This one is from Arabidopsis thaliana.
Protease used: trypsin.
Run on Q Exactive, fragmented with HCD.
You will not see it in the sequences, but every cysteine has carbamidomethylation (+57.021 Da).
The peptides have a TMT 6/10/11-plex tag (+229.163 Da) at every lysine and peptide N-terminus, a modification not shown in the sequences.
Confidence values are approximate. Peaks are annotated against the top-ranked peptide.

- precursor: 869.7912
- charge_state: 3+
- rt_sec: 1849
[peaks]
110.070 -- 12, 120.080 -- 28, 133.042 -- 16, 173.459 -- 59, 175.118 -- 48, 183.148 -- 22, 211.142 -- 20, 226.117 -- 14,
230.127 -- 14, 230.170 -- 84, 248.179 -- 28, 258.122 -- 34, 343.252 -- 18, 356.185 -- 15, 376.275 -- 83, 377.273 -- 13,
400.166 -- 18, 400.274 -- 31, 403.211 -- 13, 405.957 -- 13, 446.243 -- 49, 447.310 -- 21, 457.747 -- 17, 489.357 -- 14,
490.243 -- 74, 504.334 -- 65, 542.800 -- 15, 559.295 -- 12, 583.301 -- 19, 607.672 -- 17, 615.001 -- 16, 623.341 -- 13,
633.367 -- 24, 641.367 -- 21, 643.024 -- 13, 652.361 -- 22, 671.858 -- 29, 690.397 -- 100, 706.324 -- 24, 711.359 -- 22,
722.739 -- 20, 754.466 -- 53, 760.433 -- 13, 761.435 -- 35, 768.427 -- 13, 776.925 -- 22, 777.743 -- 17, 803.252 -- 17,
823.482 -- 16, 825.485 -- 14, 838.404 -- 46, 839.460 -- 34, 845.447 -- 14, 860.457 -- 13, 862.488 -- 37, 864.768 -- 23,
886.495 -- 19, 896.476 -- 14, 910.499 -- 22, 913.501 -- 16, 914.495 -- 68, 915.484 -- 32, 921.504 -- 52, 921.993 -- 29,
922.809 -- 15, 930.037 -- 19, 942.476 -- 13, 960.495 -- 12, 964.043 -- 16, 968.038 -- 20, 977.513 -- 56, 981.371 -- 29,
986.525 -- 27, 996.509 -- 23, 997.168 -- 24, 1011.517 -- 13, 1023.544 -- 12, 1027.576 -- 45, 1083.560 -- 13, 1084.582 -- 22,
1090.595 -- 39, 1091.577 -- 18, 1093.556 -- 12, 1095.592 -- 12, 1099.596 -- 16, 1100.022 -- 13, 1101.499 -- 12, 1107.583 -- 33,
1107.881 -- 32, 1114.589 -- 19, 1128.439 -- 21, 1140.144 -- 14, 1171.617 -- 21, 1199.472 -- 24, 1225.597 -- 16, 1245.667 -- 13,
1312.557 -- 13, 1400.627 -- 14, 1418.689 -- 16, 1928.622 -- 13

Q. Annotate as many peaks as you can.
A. 376.275 -> y(1), 447.310 -> y(2), 504.334 -> y(3), 633.367 -> y(4), 690.397 -> y(5), 761.435 -> y(6), 862.488 -> y(7), 977.513 -> y(8), 1090.595 -> y(9), 400.274 -> b(2), 754.466 -> b(6), 914.495 -> b(7), 1027.576 -> b(8), 1084.582 -> b(9), 1171.617 -> b(10), 1418.689 -> b(12), 845.447 -> y(7)-NH3, 960.495 -> y(8)-NH3, 896.476 -> b(7)-H2O, 886.495 -> a(7), 133.042 -> Imm-C(cam), 230.170 -> intact tag

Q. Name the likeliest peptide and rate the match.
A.
#1 GLPSGLCLGSCSVLDTAGEGAK 99%